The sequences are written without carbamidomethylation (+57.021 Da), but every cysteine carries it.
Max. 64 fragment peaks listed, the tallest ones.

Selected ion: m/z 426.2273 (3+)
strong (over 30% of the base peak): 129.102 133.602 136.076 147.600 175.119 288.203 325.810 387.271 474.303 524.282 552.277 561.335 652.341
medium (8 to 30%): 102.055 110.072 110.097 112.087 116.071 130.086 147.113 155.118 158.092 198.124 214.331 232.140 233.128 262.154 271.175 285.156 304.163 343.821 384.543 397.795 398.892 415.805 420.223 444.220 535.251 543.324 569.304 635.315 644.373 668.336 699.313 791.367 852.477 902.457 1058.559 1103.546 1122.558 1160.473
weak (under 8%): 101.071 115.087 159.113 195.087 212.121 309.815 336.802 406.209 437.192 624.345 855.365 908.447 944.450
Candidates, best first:
  (+26)-KREEM(ox)SSVLR	0.90
Modified residues: an acetaldehyde adduct on the N-terminus and oxidation on M5; Error: -0.4 ppm; Explained intensity: 55%; Cleavages seen: 7 of 9; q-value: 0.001; Measured neutral mass: 1275.660 Da
Marked peaks: 102.06 is Imm-E, 112.09 is Imm-R-17, 147.60 is b2-17^2, 155.12 is b1, 158.09 is y1-17, 175.12 is y1, 212.12 is b3-17^2, 271.18 is y2-17, 285.16 is b4^2, 288.20 is y2, 387.27 is y3, 420.22 is parent-18^3, 437.19 is b7-17^2, 474.30 is y4, 543.32 is y5-18, 552.28 is b4-17, 561.34 is y5, 569.30 is b4, 644.37 is y6-64, 652.34 is b5-64, 699.31 is b5-17, 902.46 is y8-64, 1058.56 is y9-64, 1122.56 is y9

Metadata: The biological material was derived from Nicotiana benthamiana. The sample: material: leaf; extract: streptavidin-enriched biotinylated proteins; treatment: biotin labelling; method: Q Exactive HF, top7; pooled peak list. The protease here was trypsin. The software merged each recognised isotope cluster into one peak at charge 1.